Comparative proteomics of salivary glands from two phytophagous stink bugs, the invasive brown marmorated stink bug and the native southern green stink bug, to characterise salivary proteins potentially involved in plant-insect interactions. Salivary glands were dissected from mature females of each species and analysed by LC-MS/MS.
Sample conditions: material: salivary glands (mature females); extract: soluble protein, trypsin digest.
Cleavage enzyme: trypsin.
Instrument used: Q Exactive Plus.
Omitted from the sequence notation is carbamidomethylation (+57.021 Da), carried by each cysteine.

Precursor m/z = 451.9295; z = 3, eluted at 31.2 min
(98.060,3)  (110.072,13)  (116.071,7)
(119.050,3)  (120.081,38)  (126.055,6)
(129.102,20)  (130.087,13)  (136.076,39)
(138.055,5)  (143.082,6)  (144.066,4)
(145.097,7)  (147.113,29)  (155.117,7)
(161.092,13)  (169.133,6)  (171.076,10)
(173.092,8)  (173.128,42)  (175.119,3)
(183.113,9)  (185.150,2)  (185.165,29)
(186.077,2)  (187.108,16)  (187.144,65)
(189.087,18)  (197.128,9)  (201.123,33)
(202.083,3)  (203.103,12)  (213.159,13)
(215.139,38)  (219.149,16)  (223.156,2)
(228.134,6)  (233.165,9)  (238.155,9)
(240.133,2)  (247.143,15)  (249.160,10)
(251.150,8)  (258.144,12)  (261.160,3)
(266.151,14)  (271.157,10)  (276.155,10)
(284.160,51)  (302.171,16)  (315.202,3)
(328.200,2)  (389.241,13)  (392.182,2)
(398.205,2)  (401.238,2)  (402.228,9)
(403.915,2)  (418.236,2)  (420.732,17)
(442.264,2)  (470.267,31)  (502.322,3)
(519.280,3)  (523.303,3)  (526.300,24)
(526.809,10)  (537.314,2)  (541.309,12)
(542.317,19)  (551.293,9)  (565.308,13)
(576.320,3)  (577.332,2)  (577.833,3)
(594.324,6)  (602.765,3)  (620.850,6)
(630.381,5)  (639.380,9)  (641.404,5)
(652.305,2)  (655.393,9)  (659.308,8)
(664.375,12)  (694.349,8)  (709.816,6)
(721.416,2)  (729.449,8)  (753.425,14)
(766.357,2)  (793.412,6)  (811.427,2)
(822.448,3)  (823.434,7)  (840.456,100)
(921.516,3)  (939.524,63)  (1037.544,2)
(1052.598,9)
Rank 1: ISTLVSNLHIEK (0.99)
PTMs: none; Chemical formula: C60H104N16O19; Calculated monoisotopic mass: 1352.7664 Da; Mass error: +0.2 ppm; Bond coverage: 11 of 11; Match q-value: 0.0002
Marked peaks:
147.113 y(1)
276.155 y(2)
389.241 y(3)
526.300 y(4)
639.380 y(5)
753.425 y(6)
840.456 y(7)
420.732 y(7)(2+)
939.524 y(8)
470.267 y(8)(2+)
526.809 y(9)(2+)
577.332 y(10)(2+)
620.850 y(11)(2+)
201.123 b(2)
302.171 b(3)
129.102 y(1)-H2O
130.087 y(1)-NH3
258.144 y(2)-H2O
822.448 y(7)-H2O
823.434 y(7)-NH3
921.516 y(8)-H2O
183.113 b(2)-H2O
284.160 b(3)-H2O
173.128 a(2)
161.092 int. ST-CO
171.076 int. ST-H2O
185.165 int. LV-CO
187.108 int. VS
187.144 int. TL-CO
189.087 int. ST
197.128 int. TL-H2O
202.083 int. SN
213.159 int. LV
215.139 int. TL
223.156 int. LH-CO
228.134 int. NL
251.150 int. LH
401.238 int. STLV
110.072 imm H
577.833 y(10)(2+) iso1